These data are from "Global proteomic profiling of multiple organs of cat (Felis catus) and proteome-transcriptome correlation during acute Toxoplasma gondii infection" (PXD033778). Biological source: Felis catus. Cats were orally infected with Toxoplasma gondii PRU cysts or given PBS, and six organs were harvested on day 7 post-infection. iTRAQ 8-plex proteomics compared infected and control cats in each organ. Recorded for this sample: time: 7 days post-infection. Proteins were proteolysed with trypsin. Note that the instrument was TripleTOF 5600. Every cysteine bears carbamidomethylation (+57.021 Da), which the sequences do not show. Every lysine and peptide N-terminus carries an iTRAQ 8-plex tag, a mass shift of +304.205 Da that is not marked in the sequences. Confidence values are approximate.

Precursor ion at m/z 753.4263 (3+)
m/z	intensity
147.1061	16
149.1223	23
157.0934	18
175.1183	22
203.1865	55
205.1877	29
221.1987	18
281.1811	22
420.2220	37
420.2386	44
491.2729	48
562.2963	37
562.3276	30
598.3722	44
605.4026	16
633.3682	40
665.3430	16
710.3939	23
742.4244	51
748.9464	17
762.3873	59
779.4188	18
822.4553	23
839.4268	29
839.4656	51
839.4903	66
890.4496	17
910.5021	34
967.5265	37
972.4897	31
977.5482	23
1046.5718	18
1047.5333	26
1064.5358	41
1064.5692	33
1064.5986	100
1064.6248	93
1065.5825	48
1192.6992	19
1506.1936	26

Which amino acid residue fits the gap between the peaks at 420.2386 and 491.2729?
The difference is 71.0343, which corresponds to alanine (A), residue mass 71.0371.

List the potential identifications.
DAAAEKPGAPGSPLNVR, probability 99%

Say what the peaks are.
175.1183: y1+, 420.2386: b1+, 491.2729: b2+, 598.3722: y5+, 710.3939: b9++, 742.4244: y7+, 748.9464: y12++, 762.3873: b5+, 822.4553: y8-NH3+, 839.4656: y8+, 910.5021: y9+, 967.5265: y10+, 1046.5718: y11-H2O+, 1064.5986: y11+

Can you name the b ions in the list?
b1, b2, b5 and b9.

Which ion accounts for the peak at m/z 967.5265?
What appears at m/z 967.5265 is y10+, namely the last 10 residues (GAPGSPLNVR), charge 1+.

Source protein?
Myomesin 3 (MYOM3, A0ABI7YN94), residues 366 to 382.